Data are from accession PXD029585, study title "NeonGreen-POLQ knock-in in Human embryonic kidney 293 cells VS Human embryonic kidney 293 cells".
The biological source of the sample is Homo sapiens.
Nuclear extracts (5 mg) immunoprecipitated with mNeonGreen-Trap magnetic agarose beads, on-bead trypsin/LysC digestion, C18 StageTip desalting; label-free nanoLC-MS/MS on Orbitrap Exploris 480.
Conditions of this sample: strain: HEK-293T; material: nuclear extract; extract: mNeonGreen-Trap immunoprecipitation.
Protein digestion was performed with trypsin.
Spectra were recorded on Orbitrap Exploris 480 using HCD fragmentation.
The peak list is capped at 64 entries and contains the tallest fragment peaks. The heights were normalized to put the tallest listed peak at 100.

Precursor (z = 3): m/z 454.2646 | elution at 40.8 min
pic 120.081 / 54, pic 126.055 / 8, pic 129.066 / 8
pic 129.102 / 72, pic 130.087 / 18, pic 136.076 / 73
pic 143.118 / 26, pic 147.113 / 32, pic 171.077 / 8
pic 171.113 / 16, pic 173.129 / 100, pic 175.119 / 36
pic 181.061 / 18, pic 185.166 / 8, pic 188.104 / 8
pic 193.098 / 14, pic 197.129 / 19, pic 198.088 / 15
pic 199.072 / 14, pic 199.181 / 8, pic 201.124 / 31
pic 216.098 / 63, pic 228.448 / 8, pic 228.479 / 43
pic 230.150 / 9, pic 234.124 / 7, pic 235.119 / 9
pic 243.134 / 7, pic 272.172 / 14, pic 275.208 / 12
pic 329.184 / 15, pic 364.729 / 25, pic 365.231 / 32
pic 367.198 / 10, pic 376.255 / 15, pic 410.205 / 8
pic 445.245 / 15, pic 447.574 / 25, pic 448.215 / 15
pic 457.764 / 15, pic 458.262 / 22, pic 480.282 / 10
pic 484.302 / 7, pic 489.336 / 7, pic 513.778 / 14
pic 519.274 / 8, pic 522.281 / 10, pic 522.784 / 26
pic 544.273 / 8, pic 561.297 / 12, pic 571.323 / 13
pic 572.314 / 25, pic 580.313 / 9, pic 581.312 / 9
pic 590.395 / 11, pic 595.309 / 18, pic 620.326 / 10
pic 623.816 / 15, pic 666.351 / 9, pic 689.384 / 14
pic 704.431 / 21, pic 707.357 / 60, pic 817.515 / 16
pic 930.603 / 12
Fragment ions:
- 147.11: y1+ +K
- 275.21: y2+ +K
- 376.26: y3+ +T
- 489.34: y4+ +L
- 704.43: y6+ +NT
- 817.52: y7+ +L
- 930.60: y8+ +L
- 216.10: b2+ +SQ
- 544.27: b5+ +SQL
- 129.10: y1-H2O+
- 130.09: y1-NH3+
- 198.09: b2-H2O+
- 199.07: b2-NH3+
- 188.10: a2+
Leading candidate: SQSQLLNTLTKK
Certainty: 0.99
Not ruled out: n/a
Mods: none
Elemental formula: C58H105N17O20
Theoretical neutral mass: 1359.7722 Da
Precursor mass error: -0.2 ppm
Share of listed intensity explained: 24%
Cleavages seen: 8 of 11
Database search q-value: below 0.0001
Organism: Homo sapiens